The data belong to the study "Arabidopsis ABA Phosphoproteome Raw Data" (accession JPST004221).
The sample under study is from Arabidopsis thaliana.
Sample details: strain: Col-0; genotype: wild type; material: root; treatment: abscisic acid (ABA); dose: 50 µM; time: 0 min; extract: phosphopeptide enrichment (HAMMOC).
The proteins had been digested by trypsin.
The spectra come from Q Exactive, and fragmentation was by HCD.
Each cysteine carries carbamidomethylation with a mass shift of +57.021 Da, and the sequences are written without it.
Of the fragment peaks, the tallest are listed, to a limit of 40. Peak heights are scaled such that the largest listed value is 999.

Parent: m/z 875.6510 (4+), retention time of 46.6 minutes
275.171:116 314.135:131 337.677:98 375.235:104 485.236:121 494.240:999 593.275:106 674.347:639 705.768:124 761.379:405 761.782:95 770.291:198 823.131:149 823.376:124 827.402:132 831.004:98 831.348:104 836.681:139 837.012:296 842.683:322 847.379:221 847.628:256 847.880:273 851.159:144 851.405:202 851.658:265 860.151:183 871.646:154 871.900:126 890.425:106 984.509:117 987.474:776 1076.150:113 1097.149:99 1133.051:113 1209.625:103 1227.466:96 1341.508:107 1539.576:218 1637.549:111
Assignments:
275.171 → y2
984.509 → y8
1209.625 → y10
1133.051 → y18(2+)
1097.149 → y27(3+)
847.379 → y28(4+)
851.159 → p-98(4+)
847.628 → y28(4+) isotope
847.880 → y28(4+) 2nd isotope
851.405 → p-98(4+) isotope
851.658 → p-98(4+) 2nd isotope
Best candidate: LPFGGSM(+15.99)S(+79.97)PHQPQQHQYHHPQPQQQIDQK (uncertain, 40%); or LPFGGSM(+15.99)SPHQPQQHQY(+79.97)HHPQPQQQIDQK (outside chance, 10%); or LPFGGS(+79.97)M(+15.99)SPHQPQQHQYHHPQPQQQIDQK (outside chance, 10%)